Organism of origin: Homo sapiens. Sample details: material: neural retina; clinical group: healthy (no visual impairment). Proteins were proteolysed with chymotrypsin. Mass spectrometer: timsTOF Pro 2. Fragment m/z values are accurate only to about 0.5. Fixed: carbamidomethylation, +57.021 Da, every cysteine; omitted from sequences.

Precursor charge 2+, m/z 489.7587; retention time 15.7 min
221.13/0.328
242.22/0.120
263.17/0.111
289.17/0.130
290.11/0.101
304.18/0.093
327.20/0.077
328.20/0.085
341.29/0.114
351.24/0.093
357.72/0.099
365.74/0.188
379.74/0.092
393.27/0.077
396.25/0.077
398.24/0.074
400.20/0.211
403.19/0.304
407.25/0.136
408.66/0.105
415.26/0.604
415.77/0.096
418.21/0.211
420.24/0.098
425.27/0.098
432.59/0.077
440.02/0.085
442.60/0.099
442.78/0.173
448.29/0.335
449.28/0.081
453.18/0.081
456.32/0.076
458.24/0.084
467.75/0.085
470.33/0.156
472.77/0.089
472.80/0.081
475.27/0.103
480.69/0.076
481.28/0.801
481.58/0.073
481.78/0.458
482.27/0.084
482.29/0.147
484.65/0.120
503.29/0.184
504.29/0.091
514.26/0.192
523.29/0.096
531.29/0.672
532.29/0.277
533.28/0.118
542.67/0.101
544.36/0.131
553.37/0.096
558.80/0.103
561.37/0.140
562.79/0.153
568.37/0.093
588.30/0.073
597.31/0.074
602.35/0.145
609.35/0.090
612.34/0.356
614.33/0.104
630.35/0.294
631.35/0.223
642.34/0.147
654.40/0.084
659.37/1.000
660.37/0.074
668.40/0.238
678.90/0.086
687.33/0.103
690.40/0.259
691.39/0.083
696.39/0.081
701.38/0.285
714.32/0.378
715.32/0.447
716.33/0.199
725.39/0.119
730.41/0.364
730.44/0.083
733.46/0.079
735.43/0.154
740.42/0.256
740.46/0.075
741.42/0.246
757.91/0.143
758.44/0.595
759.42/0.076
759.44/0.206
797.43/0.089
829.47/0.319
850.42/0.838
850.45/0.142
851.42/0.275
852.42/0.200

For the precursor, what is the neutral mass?
977.503 Da. Working: subtract the proton mass 1.00728 from the m/z, then multiply by 2.

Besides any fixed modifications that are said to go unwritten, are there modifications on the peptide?
Nope.

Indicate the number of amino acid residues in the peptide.
8 residues long.

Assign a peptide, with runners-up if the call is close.
KCEIKVAM
Certainty: 90%

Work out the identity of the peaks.
221.13 [y2+ +AM] | 448.29 [y4+ +KV] | 561.37 [y5+ +I] | 690.40 [y6+ +E] | 850.42 [y7+ +C] | 289.17 [b2+ +KC] | 418.21 [b3+ +E] | 531.29 [b4+ +I] | 659.37 [b5+ +K] | 758.44 [b6+ +V] | 829.47 [b7+ +A] | 415.26 [b7++] | 544.36 [y5-NH3+] | 400.20 [b3-H2O+] | 514.26 [b4-NH3+] | 642.34 [b5-NH3+] | 740.42 [b6-H2O+] | 480.69 [parent-H2O++] | 449.28 [y4+ isotope] | 532.29 [b4+ isotope] | 660.37 [b5+ isotope] | 691.39 [y6+ isotope] | 759.42 [b6+ isotope]

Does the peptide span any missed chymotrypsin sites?
Zero.